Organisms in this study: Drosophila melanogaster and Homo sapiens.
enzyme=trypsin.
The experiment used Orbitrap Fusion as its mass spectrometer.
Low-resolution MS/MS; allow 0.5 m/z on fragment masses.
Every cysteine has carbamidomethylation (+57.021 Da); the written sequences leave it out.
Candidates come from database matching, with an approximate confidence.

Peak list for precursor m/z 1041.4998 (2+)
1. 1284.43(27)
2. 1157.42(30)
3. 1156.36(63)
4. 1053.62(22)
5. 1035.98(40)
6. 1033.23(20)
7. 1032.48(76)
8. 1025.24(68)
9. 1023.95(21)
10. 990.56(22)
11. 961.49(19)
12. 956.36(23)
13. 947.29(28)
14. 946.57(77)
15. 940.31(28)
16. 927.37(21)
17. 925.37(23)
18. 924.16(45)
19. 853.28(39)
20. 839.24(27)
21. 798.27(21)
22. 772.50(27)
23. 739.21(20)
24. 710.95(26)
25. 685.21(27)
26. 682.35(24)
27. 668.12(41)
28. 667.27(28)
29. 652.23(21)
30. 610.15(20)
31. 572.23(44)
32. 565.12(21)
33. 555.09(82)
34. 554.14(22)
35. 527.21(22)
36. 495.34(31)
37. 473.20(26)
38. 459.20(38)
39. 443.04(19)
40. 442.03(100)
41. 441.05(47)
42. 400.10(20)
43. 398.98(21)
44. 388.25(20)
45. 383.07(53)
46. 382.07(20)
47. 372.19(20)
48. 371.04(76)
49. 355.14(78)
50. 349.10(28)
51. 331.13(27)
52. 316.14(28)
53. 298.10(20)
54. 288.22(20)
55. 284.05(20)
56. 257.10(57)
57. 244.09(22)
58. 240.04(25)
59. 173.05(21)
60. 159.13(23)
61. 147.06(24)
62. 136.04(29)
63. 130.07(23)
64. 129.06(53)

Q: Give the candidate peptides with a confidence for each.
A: QQMALLIQMTANSSTDSSR (high)

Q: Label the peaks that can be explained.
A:
- b2-NH3, 240.04
- y2-H2O, 244.09
- b2, 257.10
- y3-H2O, 331.13
- y3, 349.10
- b3-NH3, 371.04
- b3-NH3 M+1, 372.19
- b3, 388.25
- b4-H2O, 441.05
- b4-NH3, 442.03
- b4-NH3 M+1, 443.04
- b4, 459.20
- b5-H2O, 554.14
- b5-NH3, 555.09
- y5, 565.12
- b5, 572.23
- y6, 652.23
- b6-H2O, 667.27
- b6, 685.21
- y7, 739.21
- b7, 798.27
- y8, 853.28
- y9, 924.16
- y10, 1025.24
- precursor-H2O++, 1032.48
- precursor-NH3++, 1033.23
- y11, 1156.36
- y11 M+1, 1157.42
- y12, 1284.43